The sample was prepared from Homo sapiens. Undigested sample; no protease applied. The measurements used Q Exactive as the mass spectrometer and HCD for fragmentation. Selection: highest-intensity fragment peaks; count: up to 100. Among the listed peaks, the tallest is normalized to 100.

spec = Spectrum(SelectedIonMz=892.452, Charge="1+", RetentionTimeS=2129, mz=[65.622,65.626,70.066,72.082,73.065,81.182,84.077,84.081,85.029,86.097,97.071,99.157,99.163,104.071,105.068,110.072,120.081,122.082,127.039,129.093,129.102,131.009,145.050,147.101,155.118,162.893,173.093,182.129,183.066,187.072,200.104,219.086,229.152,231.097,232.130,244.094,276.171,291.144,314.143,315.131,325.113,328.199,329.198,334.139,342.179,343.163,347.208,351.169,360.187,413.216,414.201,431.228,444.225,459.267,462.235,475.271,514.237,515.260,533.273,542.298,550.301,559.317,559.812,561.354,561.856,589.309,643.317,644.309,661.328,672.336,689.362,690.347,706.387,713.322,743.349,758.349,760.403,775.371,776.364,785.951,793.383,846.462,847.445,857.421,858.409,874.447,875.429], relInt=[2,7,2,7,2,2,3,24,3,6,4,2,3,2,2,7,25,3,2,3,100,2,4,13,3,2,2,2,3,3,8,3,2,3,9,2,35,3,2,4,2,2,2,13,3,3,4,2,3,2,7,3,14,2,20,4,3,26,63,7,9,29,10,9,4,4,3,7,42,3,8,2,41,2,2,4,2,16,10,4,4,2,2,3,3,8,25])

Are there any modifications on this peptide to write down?
No, none to report.

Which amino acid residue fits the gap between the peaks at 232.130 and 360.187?
A gap of 128.057 fits glutamine (Q), residue mass 128.059.

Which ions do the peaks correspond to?
533.273 -> b5 | 661.328 -> b6 | 706.387 -> y6 | 276.171 -> int. FK | 559.317 -> y5 | 515.260 -> b5-H2O | 120.081 -> imm. F | 875.429 -> precursor-NH3 | 84.081 -> imm. K-NH3 | 462.235 -> b4 | 775.371 -> b7 | 444.225 -> b4-H2O | 334.139 -> b3 | 232.130 -> y2 | 874.447 -> precursor-H2O | 200.104 -> int. AQ | 689.362 -> y6-NH3 | 644.309 -> b6-NH3 | 72.082 -> imm. V | 414.201 -> y4-NH3 | 542.298 -> y5-NH3 | 758.349 -> b7-NH3 | 347.208 -> int. FKA | 360.187 -> y3 | 342.179 -> y3-H2O | 431.228 -> y4 | 643.317 -> b6-H2O | 187.072 -> b2 | 413.216 -> y4-H2O | 314.143 -> int. AQN | 328.199 -> int. KAQ

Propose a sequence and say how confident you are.
ADFKAQNV (prob. 99%)

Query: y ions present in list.
y2, y3, y4, y5 and y6.